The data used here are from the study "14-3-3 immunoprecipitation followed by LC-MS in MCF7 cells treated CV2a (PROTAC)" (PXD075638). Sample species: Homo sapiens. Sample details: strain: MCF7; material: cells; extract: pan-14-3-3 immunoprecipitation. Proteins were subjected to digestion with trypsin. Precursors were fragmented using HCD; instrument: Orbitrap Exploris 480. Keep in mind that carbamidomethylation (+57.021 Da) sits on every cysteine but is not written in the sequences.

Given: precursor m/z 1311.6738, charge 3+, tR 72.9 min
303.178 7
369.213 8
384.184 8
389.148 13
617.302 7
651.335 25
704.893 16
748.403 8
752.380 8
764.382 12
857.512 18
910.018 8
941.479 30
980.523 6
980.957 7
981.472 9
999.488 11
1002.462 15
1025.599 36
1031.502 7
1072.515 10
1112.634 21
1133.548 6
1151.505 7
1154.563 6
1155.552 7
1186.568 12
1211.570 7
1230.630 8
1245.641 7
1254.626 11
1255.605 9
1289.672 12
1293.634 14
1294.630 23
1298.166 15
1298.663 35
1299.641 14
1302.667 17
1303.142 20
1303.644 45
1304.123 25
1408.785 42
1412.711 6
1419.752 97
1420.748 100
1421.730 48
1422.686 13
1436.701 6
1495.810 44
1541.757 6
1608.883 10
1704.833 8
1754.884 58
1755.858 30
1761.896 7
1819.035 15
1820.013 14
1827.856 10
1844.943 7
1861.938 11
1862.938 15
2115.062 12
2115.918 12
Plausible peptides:
1) CVEFSSVDNIVQHSPQLSSPIISPAQSPAPAQLSTLK | 0.90
Molecular formula: C172H278N46O57S | Monoisotopic mass: 3931.9990 Da | Precursor error: +0.2 ppm | Share of listed intensity explained: 29% | Bonds covered: 10 of 36 | Protein: R3H domain-containing protein 1 (R3HDM1, Q15032) | Position in protein: 866-902 | Measured neutral mass: 3932.000 Da | Order not fixed by the main ion series: C1-E3, F4-I10, V11-Q16, L17-S19, P20-I21, P24-Q26, P28-A29, P30-K37
What each peak is: 857.51: y8+, 1025.60: y10+, 1112.63: y11+, 1408.79: y14+, 704.89: y14++, 1495.81: y15+, 748.40: y15++, 1608.88: y16+, 1819.04: y18+, 910.02: y18++, 389.15: b3+, 1151.51: b10+, 1827.86: b16+, 1154.56: b21-NH3++, 1254.63: b23-NH3++, 1303.14: b24-NH3++, 369.21: int(ISPA), 1303.64: b24-NH3++ 13C